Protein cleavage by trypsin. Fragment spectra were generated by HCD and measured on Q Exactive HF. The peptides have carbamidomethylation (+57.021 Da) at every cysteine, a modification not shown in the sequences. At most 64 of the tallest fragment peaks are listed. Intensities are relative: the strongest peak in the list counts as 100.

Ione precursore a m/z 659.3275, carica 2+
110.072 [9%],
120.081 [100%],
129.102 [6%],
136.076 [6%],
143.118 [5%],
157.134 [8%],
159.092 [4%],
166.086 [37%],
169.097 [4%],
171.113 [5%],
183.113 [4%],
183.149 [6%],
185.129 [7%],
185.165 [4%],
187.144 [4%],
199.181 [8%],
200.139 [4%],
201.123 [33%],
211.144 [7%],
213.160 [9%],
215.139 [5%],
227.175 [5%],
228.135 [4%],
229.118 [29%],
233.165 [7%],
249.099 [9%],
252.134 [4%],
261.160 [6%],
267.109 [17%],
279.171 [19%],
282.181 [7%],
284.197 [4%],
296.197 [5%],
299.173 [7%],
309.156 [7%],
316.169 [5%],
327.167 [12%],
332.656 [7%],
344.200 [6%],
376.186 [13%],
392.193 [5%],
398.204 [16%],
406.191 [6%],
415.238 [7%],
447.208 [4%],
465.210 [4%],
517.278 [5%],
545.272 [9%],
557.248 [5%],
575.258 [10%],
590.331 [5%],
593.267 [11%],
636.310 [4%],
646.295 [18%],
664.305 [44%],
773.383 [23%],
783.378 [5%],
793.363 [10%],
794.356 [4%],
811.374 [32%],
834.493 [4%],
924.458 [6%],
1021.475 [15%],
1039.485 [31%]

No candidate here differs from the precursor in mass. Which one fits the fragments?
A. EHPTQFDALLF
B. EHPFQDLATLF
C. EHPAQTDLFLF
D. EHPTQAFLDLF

EHPTQAFLDLF, option D. Matching the b and y ions to the spectrum gives 6 for A, 4 for B, 6 for C and 11 for D.

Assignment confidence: 99%
Peak assignments: 110.07 -> imm. H, 120.08 -> imm. F, 166.09 -> y1, 201.12 -> int(LD-CO), 229.12 -> int(LD), 249.10 -> b2-H2O, 261.16 -> y2-H2O, 267.11 -> b2, 279.17 -> y2, 309.16 -> int(PTQ-H2O), 327.17 -> int(PTQ), 332.66 -> b6²⁺, 376.19 -> y3-H2O, 398.20 -> int(PTQA), 406.19 -> b7²⁺, 465.21 -> b4, 545.27 -> int(PTQAF), 575.26 -> b5-H2O, 593.27 -> b5, 636.31 -> a6, 646.30 -> b6-H2O, 664.31 -> b6, 783.38 -> a7, 793.36 -> b7-H2O, 811.37 -> b7, 924.46 -> b8, 1021.48 -> b9-H2O, 1039.49 -> b9